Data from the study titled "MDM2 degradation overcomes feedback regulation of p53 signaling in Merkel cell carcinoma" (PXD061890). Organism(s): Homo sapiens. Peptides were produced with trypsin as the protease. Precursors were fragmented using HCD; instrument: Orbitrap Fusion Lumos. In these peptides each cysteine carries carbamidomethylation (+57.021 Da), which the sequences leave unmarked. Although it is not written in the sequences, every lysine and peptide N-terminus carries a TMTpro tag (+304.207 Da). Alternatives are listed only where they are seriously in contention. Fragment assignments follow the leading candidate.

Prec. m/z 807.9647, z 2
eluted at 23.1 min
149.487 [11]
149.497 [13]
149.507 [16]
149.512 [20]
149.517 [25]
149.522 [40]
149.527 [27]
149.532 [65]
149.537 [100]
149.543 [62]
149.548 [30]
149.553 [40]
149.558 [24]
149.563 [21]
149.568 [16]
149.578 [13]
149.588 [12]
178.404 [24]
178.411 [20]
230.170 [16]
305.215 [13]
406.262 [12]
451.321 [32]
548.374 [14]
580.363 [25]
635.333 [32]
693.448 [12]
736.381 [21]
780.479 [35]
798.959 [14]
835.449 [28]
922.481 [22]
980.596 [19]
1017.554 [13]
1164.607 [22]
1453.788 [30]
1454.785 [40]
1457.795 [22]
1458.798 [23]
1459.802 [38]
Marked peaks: y1 = 451.321, y2 = 580.363, y3 = 693.448, y4 = 780.479, y6 = 980.596, b1 = 406.262, b3 = 635.333, b4 = 736.381, b5 = 835.449, b6 = 922.481, b8 = 1164.607, b7-H2O = 1017.554, parent-H2O 2+ = 798.959, whole tag = 305.215
Candidate peptides:
#1 TNDTVSIEK 0.99
Molecular formula: C57[13C]14H121N13[15N]4O24
Protein: Activity-dependent neuroprotector homeobox protein 2 (ADNP2, Q6IQ32)
Protein positions: 200-208
Taxon: Homo sapiens
Observed mass: 1613.915 Da
Order taken from the database: N2-D3